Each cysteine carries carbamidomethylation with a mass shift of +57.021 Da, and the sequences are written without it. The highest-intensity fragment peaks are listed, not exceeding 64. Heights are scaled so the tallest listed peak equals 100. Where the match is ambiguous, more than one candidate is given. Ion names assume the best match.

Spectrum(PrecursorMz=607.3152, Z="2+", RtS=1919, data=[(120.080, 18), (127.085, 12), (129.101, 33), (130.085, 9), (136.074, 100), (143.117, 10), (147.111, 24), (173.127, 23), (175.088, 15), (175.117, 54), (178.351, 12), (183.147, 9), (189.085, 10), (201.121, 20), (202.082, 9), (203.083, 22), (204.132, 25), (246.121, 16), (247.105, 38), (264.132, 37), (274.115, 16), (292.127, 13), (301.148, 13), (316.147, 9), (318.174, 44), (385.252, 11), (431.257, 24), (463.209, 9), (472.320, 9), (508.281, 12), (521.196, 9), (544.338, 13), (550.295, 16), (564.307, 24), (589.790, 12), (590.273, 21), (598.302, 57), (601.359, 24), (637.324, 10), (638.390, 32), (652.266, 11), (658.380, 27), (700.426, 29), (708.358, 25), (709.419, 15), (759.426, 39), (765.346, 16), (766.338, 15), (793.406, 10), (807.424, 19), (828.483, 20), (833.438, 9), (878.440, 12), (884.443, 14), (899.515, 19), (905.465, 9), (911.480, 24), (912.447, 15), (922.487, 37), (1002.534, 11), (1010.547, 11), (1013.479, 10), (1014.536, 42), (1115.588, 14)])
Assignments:
129.101 y1-H2O
130.085 y1-NH3
136.074 imm Y
147.111 y1
204.132 y2
264.132 a2
274.115 b2-H2O
292.127 b2
301.148 y3-NH3
318.174 y3
431.257 y4
544.338 y5
598.302 precursor-H2O++
652.266 b5-H2O
658.380 y6
759.426 y7
765.346 b6-H2O
766.338 b6-NH3
878.440 b7-H2O
905.465 y8-NH3
922.487 y8
Possible identities:
  QYYTNLLNGK	99%
Elemental formula: C55H84N14O17
Monoisotopic mass: 1212.6139 Da
Precursor mass error: +1.6 ppm
Bonds covered: 8 of 9
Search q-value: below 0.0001
Observed mass: 1212.616 Da
Stretches of unproven order: Q1-Y2
Further peaks fit a co-eluting peptide: VTDAQVEIAIR (2+), giving y1 175.117, b2 201.121, b3 316.147, y4 472.320, y5 601.359, y6 700.426, y7 828.483, y10 1115.588

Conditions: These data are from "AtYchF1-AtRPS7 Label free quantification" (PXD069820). The sample derives from Arabidopsis thaliana. Recorded for this sample: material: whole seedlings; time: 11 days old. Proteins were subjected to digestion with trypsin. Mass spectrometer Orbitrap Fusion Lumos, fragmentation HCD.